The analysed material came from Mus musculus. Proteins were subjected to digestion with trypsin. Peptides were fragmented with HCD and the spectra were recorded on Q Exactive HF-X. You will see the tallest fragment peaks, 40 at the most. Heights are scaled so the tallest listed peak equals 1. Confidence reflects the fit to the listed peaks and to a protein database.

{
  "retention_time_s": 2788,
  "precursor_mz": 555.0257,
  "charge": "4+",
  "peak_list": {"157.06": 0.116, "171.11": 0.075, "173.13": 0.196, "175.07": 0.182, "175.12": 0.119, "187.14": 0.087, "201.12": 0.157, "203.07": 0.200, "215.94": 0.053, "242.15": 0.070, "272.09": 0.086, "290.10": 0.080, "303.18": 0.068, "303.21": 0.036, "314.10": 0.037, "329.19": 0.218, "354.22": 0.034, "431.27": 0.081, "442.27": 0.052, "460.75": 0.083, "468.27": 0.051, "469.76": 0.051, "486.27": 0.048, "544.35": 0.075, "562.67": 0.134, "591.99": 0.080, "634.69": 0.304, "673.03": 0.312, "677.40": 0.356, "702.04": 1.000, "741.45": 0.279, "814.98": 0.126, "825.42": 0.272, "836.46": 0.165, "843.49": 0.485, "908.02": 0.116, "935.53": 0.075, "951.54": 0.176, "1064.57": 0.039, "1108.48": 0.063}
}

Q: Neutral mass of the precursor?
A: That works out to 2216.074 Da: (m/z − 1.00728) × 4.

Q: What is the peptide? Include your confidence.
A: SSDQERYSSLEVEYLQKR (confidence 0.99)

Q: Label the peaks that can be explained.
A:
175.12	y1
303.21	y2
431.27	y3
544.35	y4
354.22	y5++
836.46	y6
935.53	y7
468.27	y7++
1064.57	y8
175.07	b2
290.10	b3
157.06	b2-H2O
272.09	b3-H2O

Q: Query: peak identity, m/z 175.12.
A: The peak at m/z 175.12 is assigned to y1, which represents the last residue (R), charge 1+.

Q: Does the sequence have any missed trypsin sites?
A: 2: after R6 and K17.

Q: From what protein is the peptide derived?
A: Nuclear pore complex protein Nup133 (Nup133, Q8R0G9), residues 825 to 842.

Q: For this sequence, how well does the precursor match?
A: Calc. m/z 555.0250, error +1.2 ppm.